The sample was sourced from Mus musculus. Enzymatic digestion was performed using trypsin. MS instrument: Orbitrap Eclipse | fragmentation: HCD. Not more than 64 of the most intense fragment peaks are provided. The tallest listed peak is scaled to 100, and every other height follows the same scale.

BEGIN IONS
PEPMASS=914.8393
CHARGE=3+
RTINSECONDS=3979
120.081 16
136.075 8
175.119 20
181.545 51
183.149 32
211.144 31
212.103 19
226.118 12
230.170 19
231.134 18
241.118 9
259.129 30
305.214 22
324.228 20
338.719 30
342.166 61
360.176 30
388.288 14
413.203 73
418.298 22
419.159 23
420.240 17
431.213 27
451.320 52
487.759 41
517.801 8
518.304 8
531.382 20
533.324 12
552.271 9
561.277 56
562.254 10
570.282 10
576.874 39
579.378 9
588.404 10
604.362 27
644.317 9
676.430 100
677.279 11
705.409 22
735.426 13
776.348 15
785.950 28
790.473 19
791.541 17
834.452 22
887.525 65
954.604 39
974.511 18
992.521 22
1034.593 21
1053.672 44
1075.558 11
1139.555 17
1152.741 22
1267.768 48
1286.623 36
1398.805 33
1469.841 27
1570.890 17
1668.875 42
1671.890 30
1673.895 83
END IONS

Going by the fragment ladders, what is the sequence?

For precursor m/z 914.8393 and charge 3+: neutral mass 2741.496 Da.

y series, C-terminal end first, starting from the mass of water plus a proton (19.018):
y1 451.320: +432.302 = K(+304.21)
y2 579.378: +128.058 = Q
y3 676.430: +97.052 = P
y4 790.473: +114.043 = N
y5 887.525: +97.052 = P
y6 1034.593: +147.068 = F
From the end of the y ladder to the whole peptide (MH+): 1707.91 = unidentified residues

With a proton (1.007) as the starting point, the b ladder from the N-terminus reads:
b1 420.240: +419.233 = D with the terminal +304.21
b2 533.324: +113.084 = L/I
b3 604.362: +71.038 = A
b4 705.409: +101.047 = T
b5 834.452: +129.043 = E
b7 992.521: +158.069 = possibly A + S, or G + T
b8 1139.555: +147.034 = M(+15.99)
b9 1286.623: +147.068 = F

Given the precursor mass, the b ion at 1286.623 and the y ion at 1034.593 break bonds that are 422.29 apart: unidentified residues

Together the steps give [TMTpro]-DLATE<158.069>M[Oxidation]F<422.29>FPNPQK[TMTpro], with each open stretch written as its mass. Mass does not tell L from I, so L stands for either.

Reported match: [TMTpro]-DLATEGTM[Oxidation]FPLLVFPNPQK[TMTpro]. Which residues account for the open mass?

158.069: GT, 158.069 by calculation
422.29: PLLV, 422.289 by calculation
The whole peptide comes to 2741.496 Da, against 2741.496 measured.

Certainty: secure
Ion assignments: imm. F = 120.081 | whole tag = 305.214 | int PLL = 324.228 | y3++ = 338.719 | b1+ = 420.240 | y1+ = 451.320 | y6++ = 517.801 | y6++ isotope = 518.304 | b2+ = 533.324 | y2+ = 579.378 | b3+ = 604.362 | y3+ = 676.430 | b4+ = 705.409 | y4+ = 790.473 | b5+ = 834.452 | y5+ = 887.525 | b7-H2O+ = 974.511 | b7+ = 992.521 | y6+ = 1034.593 | b8-CH4SO+ = 1075.558 | b8+ = 1139.555 | b9+ = 1286.623